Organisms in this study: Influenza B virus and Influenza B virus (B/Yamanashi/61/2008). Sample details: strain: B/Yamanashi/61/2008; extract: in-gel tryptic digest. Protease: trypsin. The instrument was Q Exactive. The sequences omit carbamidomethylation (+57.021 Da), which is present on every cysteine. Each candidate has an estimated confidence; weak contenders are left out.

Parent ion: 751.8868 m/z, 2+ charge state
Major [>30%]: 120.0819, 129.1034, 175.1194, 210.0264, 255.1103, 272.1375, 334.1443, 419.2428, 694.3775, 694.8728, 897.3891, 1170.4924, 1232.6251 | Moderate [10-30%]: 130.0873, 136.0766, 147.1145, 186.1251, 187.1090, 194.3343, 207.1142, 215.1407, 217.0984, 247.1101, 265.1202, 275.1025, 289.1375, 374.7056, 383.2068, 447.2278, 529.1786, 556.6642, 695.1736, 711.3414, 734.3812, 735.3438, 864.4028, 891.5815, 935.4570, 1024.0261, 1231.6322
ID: no reliable match